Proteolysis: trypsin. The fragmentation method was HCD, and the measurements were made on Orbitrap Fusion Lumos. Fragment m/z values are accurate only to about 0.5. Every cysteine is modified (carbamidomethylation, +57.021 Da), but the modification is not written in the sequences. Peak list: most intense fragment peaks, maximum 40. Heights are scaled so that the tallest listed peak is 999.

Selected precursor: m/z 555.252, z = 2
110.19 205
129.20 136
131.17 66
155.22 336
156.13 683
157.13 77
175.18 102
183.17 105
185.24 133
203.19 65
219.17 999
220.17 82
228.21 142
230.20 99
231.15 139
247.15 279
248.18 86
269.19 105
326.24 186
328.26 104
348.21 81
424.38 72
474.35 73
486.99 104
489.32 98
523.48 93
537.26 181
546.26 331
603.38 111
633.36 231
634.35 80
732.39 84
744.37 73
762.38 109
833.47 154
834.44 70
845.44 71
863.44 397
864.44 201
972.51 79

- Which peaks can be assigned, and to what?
  156.13 y1, 269.19 y2, 326.24 y3, 489.32 y4, 633.36 y6, 762.38 y7, 863.44 y8, 247.15 b2, 348.21 b3, 744.37 y7-H2O, 845.44 y8-H2O, 603.38 b6-H2O, 219.17 a2, 110.19 imm. H, 634.35 y6 isotope, 864.44 y8 isotope

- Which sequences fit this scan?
  M[Oxidation]VTESGYGLH [99%]

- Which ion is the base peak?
  The ion a2 accounts for m/z 219.17: the first 2 residues (MV), charge 1+, minus CO.

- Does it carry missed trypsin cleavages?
  No site was missed.

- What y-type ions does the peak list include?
  y1, y2, y3, y4, y6, y7 and y8.

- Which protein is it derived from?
  Uncharacterized protein (Tb09.160.0760, Q38FW3), residues 398 to 407.